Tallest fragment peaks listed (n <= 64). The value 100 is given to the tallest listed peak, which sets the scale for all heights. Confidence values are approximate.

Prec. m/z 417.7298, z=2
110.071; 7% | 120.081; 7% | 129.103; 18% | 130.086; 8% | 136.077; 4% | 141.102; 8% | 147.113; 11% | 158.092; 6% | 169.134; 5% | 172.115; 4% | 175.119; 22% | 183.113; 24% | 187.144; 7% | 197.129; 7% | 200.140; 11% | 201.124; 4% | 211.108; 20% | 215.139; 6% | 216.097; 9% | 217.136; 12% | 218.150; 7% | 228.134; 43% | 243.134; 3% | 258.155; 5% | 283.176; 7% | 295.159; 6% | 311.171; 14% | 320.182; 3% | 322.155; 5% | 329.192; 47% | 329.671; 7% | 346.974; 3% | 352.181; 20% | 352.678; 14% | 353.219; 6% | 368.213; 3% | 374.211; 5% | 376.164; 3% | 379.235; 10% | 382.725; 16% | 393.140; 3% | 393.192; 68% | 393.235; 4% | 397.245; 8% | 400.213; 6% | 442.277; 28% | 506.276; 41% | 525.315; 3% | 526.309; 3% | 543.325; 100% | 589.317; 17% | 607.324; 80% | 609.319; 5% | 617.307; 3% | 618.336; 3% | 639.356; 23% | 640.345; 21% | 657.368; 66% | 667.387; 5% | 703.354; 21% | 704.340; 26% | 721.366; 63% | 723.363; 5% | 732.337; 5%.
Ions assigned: 158.09 y1-NH3 | 175.12 y1 | 187.14 internal-TI-CO | 197.13 internal-TI-H2O | 200.14 a2 | 211.11 b2-NH3 | 215.14 internal-TI | 216.10 internal-NT | 228.13 b2 | 258.16 y2-CH4SO | 295.16 y5-H2O²⁺ | 311.17 b3-H2O | 322.16 y2 | 329.19 y3-CH4SO | 352.18 y6-H2O²⁺ | 352.68 y6-NH3²⁺ | 376.16 y3-NH3 | 393.19 y3 | 442.28 y4-CH4SO | 506.28 y4 | 543.33 y5-CH4SO | 589.32 y5-H2O | 607.32 y5 | 657.37 y6-CH4SO | 703.35 y6-H2O | 704.34 y6-NH3 | 721.37 y6
Potential peptides:
1. INTIAM(ox)R - high
Modifications: oxidation on M6; Share of listed intensity explained: 73%; Bonds covered: 6 of 6; Protein: Pantothenate kinase 2, mitochondrial (PANK2, Q9BZ23); Protein's organism: Homo sapiens

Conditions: The sample comes from Homo sapiens. Proteins were subjected to digestion with trypsin. Precursors were fragmented using HCD.